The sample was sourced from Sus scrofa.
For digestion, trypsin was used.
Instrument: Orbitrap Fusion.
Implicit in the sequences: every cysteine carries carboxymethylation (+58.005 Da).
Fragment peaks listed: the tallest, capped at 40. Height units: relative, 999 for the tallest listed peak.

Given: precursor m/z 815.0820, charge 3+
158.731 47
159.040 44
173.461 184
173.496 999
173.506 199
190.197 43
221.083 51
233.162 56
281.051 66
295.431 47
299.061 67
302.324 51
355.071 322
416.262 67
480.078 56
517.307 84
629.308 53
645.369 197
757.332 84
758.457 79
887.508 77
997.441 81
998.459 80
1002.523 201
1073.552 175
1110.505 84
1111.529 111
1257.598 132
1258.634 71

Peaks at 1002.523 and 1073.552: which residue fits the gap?
Subtraction gives 71.029, which matches the residue mass of alanine (A) (71.037).

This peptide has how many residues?
Residues: 21.

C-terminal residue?
R = arginine.

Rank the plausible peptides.
- ELCTQHQVLFIADEIQTGLAR [99%]

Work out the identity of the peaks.
1002.523 (y9) | 645.369 (y6) | 1073.552 (y10) | 1257.598 (b10) | 517.307 (y5) | 1110.505 (b9) | 997.441 (b8) | 758.457 (y7) | 887.508 (y8) | 416.262 (y4) | 629.308 (b10^2)

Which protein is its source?
Ornithine aminotransferase, mitochondrial (OAT, A0A8D1ZZH0), residues 302 to 322 (not unique: other genes encoding it, 5).

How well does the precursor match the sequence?
The theoretical value, m/z 815.0810, yields a relative error of +1.2 ppm.

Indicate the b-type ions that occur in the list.
b8, b9 and b10.

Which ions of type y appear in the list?
y4, y5, y6, y7, y8, y9 and y10.